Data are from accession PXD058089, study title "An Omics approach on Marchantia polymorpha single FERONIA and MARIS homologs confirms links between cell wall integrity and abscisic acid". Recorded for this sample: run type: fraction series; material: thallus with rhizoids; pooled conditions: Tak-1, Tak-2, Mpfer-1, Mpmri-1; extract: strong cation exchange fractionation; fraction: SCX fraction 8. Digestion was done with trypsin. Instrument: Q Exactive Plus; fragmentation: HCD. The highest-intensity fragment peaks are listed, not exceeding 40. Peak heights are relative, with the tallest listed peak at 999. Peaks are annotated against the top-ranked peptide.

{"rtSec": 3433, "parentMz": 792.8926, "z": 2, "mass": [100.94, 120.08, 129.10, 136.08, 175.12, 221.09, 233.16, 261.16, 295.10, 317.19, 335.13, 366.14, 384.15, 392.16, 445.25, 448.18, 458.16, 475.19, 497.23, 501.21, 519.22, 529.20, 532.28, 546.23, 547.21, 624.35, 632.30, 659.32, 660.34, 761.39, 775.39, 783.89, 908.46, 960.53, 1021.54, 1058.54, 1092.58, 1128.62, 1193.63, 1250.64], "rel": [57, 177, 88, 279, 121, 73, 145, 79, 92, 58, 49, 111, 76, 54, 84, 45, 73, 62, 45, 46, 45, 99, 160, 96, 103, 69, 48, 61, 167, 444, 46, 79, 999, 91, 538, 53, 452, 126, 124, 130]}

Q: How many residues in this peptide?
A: Residues: 16.

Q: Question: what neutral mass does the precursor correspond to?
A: 1583.771 Da, calculated as (m/z − 1.00728) × 2.

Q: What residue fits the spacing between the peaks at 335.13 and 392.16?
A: The gap amounts to 57.03; the matching residue is glycine (G) at residue mass 57.02.

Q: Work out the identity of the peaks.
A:
175.12	y1 +R
317.19	y3 +AA
445.25	y5 +GA
532.28	y6 +S
660.34	y7 +Q
761.39	y8 +T
908.46	y9 +F
1021.54	y10 +I
1092.58	y11 +A
1193.63	y12 +T
1250.64	y13 +G
221.09	b2 +YG
335.13	b3 +N
392.16	b4 +G
475.19	b5-H2O
546.23	b6-H2O
547.21	b6-NH3
659.32	b7-H2O
783.89	precursor-H2O++
233.16	internal-IF-CO
261.16	internal-IF
120.08	imm F
136.08	imm Y

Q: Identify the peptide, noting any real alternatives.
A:
#1 YGNGTAIFTQSGAAAR (prob. 99%)

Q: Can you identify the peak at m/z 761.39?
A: The ion y8 gives the peak at m/z 761.39; it corresponds to the last 8 residues (TQSGAAAR), charge 1+.

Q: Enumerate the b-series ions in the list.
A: b2, b3 and b4.